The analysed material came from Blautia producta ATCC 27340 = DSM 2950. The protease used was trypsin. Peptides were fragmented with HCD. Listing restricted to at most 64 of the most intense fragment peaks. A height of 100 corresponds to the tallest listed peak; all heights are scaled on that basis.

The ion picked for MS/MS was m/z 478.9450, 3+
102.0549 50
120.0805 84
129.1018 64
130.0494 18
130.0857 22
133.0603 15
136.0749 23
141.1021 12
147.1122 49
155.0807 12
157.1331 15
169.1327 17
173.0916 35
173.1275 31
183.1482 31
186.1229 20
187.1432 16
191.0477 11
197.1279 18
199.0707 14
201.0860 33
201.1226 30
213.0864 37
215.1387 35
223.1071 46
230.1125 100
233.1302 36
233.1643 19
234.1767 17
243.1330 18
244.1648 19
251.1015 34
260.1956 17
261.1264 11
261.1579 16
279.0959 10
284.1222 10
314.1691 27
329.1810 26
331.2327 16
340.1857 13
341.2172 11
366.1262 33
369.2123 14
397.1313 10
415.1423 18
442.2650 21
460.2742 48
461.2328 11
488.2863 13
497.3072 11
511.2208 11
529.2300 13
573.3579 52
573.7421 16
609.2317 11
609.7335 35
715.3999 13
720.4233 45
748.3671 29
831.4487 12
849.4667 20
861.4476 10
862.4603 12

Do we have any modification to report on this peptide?
No, none.

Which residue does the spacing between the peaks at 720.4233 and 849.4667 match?
The spacing comes out at 129.0434. That corresponds to glutamate (E), residue mass 129.0426.

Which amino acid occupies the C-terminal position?
Lysine, written K.

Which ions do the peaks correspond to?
{"y1+ +K": 147.1122, "y2+ +I": 260.1956, "y3+ +A": 331.2327, "y4+ +E": 460.2742, "y5+ +I": 573.3579, "y6+ +F": 720.4233, "y7+ +E": 849.4667, "b7+": 715.3999, "b8+ +F": 862.4603, "y1-H2O+": 129.1018, "y1-NH3+": 130.0857, "y4-H2O+": 442.2650, "b5-H2O+": 497.3072, "int. IEA": 314.1691, "immonium E": 102.0549, "immonium F": 120.0805}

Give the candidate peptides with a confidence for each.
AKLTTAEFIEAIK, confident, 99%

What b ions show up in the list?
b7 and b8.

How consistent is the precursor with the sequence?
From the calculated m/z, 478.9449, an error of +0.1 ppm follows.

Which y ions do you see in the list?
y1, y2, y3, y4, y5, y6 and y7.

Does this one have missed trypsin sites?
1, located after K2.